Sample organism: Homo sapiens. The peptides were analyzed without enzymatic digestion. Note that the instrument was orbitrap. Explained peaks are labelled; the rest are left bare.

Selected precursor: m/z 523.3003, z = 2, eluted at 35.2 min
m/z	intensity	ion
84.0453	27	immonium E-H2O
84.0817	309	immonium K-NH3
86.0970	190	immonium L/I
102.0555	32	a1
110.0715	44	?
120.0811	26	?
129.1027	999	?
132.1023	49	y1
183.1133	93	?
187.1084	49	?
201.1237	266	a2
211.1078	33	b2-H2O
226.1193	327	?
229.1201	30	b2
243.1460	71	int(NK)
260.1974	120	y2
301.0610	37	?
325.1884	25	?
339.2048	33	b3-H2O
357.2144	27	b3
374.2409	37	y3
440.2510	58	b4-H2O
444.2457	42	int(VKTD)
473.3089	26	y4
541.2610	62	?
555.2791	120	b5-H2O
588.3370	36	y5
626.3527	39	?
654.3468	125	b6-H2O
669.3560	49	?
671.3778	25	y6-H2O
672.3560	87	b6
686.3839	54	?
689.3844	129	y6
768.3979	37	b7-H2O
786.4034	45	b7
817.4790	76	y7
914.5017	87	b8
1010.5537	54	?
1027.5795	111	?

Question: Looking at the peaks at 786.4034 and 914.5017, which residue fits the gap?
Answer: The peaks are 128.0983 apart, matching lysine (K) with residue mass 128.0950.

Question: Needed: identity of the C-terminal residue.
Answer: Leucine or isoleucine, written L/I.

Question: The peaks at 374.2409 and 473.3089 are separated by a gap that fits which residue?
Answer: Here the gap is 99.0680, a match for valine (V) with its residue mass of 99.0684.

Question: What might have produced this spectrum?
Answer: {"EVKTDVNKI": "99%"}

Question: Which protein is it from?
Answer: Chloride intracellular channel protein 4 (CLIC4, Q9Y696), residues 83 to 91 (not unique: other genes encoding it, 1).